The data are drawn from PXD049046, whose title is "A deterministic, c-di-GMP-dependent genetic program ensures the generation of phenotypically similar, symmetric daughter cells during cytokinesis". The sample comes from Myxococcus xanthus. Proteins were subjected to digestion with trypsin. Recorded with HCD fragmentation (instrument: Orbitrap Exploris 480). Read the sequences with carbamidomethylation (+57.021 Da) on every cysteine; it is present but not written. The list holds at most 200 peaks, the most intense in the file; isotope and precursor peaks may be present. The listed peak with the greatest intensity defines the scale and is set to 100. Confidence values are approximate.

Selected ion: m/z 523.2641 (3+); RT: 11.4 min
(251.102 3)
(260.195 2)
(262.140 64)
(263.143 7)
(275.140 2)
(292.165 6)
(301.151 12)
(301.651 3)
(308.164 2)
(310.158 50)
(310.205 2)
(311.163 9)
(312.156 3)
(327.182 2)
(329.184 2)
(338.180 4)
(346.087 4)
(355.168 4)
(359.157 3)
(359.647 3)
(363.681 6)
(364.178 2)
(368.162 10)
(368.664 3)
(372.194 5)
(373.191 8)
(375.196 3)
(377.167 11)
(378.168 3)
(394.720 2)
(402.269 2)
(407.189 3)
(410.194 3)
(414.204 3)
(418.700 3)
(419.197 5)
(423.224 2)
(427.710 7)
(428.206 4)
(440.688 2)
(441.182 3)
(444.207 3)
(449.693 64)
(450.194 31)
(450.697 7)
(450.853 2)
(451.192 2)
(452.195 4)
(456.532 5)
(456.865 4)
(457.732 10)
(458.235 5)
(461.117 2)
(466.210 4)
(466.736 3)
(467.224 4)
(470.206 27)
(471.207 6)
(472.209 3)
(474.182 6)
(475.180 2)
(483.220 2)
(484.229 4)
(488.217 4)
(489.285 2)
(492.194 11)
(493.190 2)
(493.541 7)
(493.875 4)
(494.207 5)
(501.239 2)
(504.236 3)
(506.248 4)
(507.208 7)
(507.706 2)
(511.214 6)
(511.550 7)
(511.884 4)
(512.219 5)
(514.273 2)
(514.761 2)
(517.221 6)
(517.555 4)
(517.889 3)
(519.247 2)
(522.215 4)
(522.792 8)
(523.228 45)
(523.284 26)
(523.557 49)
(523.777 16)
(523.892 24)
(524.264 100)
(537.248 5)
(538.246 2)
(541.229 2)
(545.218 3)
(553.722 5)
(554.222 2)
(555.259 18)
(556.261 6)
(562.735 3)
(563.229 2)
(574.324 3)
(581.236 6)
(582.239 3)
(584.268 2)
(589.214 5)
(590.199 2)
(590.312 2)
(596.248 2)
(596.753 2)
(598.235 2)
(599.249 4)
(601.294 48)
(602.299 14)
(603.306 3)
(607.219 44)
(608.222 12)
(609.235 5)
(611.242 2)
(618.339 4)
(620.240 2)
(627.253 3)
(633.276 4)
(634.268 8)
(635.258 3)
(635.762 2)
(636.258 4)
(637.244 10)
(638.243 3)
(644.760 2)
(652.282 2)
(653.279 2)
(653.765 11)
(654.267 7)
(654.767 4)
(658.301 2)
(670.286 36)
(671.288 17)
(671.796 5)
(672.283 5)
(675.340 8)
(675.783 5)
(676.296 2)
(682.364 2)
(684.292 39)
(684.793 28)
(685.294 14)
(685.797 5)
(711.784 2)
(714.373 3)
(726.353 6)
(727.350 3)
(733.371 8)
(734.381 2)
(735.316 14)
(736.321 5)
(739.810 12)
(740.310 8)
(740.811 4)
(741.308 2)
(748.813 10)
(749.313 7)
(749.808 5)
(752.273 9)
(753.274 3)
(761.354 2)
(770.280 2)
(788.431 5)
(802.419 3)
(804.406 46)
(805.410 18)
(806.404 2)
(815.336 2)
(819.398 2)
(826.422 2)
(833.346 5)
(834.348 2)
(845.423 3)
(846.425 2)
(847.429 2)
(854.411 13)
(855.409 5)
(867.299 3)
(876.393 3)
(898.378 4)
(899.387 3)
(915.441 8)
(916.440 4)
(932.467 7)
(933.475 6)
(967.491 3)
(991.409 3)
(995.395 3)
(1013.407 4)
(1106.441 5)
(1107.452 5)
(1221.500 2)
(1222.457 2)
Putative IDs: {"GDTRAPQQIPEAER": "90%"}
Modifications: none
Elemental formula: C64H106N22O24
Share of listed intensity explained: 9%
Measured neutral mass: 1566.770 Da
Labelled peaks: 301.151 = y5++; 301.651 = y5++ isotope; 355.168 = b7-NH3++; 363.681 = b7++; 375.196 = y3; 418.700 = b8-H2O++; 419.197 = b8-NH3++; 427.710 = b8++; 501.239 = b5; 504.236 = y4; 584.268 = y5-NH3; 601.294 = y5; 602.299 = y5 isotope; 603.306 = y5 2nd isotope; 714.373 = y6; 726.353 = b7; 826.422 = a8; 854.411 = b8; 855.409 = b8 isotope; 967.491 = b9
Likely co-fragmented peptide: IQADSEAALK (2+, m/z 523.28): 260.195 = y2; 402.269 = y4; 733.371 = y7; 804.406 = y8; 932.467 = y9